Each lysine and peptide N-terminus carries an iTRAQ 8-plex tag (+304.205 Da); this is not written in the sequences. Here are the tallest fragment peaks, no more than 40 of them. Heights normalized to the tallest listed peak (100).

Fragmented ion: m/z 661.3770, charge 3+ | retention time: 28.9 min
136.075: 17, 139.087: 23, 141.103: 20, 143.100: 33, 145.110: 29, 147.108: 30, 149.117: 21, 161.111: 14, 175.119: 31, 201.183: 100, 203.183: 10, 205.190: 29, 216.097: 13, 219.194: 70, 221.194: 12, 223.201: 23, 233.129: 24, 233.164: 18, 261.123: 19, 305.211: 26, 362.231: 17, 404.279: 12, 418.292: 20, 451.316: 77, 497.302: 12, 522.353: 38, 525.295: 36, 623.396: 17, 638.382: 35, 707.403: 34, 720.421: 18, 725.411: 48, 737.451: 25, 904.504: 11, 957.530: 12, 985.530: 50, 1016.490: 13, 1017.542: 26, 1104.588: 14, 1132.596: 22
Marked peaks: y(1) 451.316, y(2) 522.353, y(3) 623.396, y(4) 737.451, b(1) 362.231, b(2) 525.295, b(3) 638.382, b(4) 725.411, b(6) 985.530, b(7) 1132.596, y(4)-NH3 720.421, b(4)-H2O 707.403, a(2) 497.302, a(6) 957.530, internal NT 216.097, internal PY-CO 233.129, internal PY 261.123, immonium Y 136.075, intact tag 305.211
Assignment: GYISPYFINTAK, 0.99
Formula: C80[13C]14H144N20[15N]2O24
Precursor mass error: -2.1 ppm
Matched intensity: 49%
Cleavages seen: 10 of 11
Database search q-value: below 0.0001
Measured neutral mass: 1981.109 Da
Order not fixed by the main ion series: P5-Y6

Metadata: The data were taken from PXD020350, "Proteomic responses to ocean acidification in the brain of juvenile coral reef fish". This one is from Acanthochromis polyacanthus. Conditions of this sample: material: whole brain; time: juvenile, 5 weeks old; extract: protein, tryptic peptides, SCX fractionated; mixed channels: control and elevated CO2 (short-term, long-term, inter-generational) for sensitive and tolerant parental phenotypes. Digested with trypsin. The mass spectrometer used for acquisition was Q Exactive HF.